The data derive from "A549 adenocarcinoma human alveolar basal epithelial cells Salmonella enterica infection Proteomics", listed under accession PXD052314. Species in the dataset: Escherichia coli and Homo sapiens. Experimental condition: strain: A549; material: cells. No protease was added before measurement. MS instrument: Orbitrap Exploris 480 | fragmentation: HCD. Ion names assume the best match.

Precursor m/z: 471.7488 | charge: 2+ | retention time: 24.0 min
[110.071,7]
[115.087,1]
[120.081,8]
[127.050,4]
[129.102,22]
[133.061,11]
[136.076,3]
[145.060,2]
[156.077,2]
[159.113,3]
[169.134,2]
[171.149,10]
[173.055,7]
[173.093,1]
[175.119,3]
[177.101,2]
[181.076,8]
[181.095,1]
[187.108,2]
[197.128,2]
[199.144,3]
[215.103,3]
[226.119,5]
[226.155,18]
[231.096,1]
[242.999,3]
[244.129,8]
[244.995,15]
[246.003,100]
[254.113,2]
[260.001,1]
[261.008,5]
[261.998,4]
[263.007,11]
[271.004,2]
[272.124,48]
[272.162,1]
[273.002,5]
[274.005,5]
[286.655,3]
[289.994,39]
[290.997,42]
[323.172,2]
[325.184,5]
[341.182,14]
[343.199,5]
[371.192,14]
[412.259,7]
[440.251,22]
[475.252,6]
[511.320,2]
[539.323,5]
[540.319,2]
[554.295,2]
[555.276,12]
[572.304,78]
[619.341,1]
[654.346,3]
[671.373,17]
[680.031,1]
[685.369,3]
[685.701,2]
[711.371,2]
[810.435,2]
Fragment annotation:
m/z 133.061: y1 +N
m/z 475.252: y4 +KDV
m/z 572.304: y5 +P
m/z 286.655: y5(2+)
m/z 671.373: y6 +V
m/z 173.055: b2 +GD
m/z 272.124: b3 +V
m/z 371.192: b4 +V
m/z 711.371: b7 +PKD
m/z 810.435: b8 +V
m/z 215.103: y2-NH3
m/z 554.295: y5-H2O
m/z 555.276: y5-NH3
m/z 654.346: y6-NH3
m/z 254.113: b3-H2O
m/z 145.060: a2
m/z 244.129: a3
m/z 343.199: a4
m/z 341.182: int PKD
m/z 440.251: int VPKD
First choice: GDVVPKDVN (99%)
PTMs: none; Formula: C40H67N11O15; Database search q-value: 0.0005; Neutral mass: 941.483 Da